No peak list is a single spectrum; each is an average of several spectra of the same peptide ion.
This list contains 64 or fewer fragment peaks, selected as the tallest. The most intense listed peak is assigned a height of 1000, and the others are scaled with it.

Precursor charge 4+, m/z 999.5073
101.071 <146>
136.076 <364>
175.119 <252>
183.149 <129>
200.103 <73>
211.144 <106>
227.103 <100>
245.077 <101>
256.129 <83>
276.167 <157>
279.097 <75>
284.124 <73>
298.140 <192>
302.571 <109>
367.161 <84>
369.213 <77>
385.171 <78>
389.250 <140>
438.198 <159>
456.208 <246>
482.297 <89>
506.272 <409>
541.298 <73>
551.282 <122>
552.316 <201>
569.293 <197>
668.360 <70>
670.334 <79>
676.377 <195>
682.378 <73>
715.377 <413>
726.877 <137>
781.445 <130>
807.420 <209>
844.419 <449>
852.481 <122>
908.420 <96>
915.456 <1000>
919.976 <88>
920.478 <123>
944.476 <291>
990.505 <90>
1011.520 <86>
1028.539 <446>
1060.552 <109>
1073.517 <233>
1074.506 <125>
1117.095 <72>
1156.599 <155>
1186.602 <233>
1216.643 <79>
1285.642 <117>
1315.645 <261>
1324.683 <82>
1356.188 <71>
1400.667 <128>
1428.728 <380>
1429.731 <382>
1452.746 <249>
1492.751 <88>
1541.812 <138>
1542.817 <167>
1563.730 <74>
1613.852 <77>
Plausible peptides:
1. LPASILVHENSYQPLDKDVLAQYDEQLAEYYLTR [0.99]
Mods: none
Formula: C181H276N44O58
Calculated monoisotopic mass: 3994.0000 Da
Intensity explained: 53%
Bond coverage: 19 of 33
Stretches of unproven order: L1-P2, A3-S4, L6-Y12, P14-V19, A21-Q22
Ions assigned:
101.071 <146> (Imm-Q)
136.076 <364> (Imm-Y)
175.119 <252> (y(1))
183.149 <129> (a(2))
200.103 <73> (int AQ)
211.144 <106> (b(2))
227.103 <100> (?)
245.077 <101> (int DE)
256.129 <83> (int PAS)
276.167 <157> (y(2))
279.097 <75> (int YD)
284.124 <73> (?)
298.140 <192> (?)
302.571 <109> (?)
367.161 <84> (?)
369.213 <77> (b(4))
385.171 <78> (?)
389.250 <140> (y(3))
438.198 <159> (?)
456.208 <246> (?)
482.297 <89> (b(5))
506.272 <409> (?)
541.298 <73> (?)
551.282 <122> (?)
552.316 <201> (y(4))
569.293 <197> (int PLDKD)
668.360 <70> (int PLDKDV)
670.334 <79> (?)
676.377 <195> (?)
682.378 <73> (?)
715.377 <413> (y(5))
726.877 <137> (b(13)^2)
781.445 <130> (?)
807.420 <209> (?)
844.419 <449> (y(6))
852.481 <122> (?)
908.420 <96> (?)
915.456 <1000> (y(7))
919.976 <88> (?)
920.478 <123> (?)
944.476 <291> (?)
990.505 <90> (?)
1011.520 <86> (y(8)-17)
1028.539 <446> (y(8))
1060.552 <109> (b(19)^2)
1073.517 <233> (?)
1074.506 <125> (?)
1117.095 <72> (b(20)^2)
1156.599 <155> (y(9))
1186.602 <233> (?)
1216.643 <79> (b(22)^2)
1285.642 <117> (y(10))
1315.645 <261> (?)
1324.683 <82> (b(12))
1356.188 <71> (?)
1400.667 <128> (y(11))
1428.728 <380> (?)
1429.731 <382> (?)
1452.746 <249> (b(13))
1492.751 <88> (?)
1541.812 <138> (?)
1542.817 <167> (?)
1563.730 <74> (y(12))
1613.852 <77> (?)

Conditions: Species: Escherichia coli. Fragmentation = HCD.